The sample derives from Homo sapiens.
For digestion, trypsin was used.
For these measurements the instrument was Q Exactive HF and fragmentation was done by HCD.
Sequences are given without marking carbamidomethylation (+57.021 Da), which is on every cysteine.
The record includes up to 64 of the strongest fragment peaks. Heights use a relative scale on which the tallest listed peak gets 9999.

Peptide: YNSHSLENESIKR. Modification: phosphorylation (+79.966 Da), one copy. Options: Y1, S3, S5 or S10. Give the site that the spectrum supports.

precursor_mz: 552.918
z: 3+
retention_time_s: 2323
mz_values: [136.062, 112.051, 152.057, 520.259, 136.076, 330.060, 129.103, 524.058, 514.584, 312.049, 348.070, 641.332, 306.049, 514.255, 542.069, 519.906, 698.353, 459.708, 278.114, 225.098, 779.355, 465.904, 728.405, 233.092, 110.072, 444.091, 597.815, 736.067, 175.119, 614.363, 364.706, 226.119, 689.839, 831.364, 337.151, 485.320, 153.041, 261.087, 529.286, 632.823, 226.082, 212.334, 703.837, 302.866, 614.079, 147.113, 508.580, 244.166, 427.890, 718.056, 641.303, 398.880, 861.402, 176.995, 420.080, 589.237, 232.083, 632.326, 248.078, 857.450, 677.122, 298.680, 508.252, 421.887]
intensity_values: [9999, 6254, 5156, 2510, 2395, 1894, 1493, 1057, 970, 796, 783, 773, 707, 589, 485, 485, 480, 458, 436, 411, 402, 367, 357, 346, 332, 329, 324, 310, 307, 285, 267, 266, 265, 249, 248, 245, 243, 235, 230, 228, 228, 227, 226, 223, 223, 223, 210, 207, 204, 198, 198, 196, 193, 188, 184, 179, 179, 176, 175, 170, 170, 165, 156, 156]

Supporting ion data: b5+ at 589.237 and b7+ at 831.364. Fit: S10, not S5. b5+ at 589.237 and b7+ at 831.364 will fit S10 but will not fit S3. Fits S10, not Y1: b2+ at 278.114, b5+ at 589.237 and b7+ at 831.364. Site assignment: S10 (YNSHSLENES(ph)IKR).

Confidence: confident
Annotation:
110.072  imm H
136.076  imm Y
175.119  y1+
261.087  b2-NH3+
278.114  b2+
337.151  a3+
364.706  y6-H3PO4++
485.320  y4-H3PO4+
520.259  precursor-H3PO4+++
529.286  y9-H3PO4++
589.237  b5+
597.815  y10-H3PO4++
614.363  y5-H3PO4+
641.332  y11-H3PO4++
698.353  y12-H3PO4++
728.405  y6-H3PO4+
831.364  b7+
857.450  y7-H3PO4+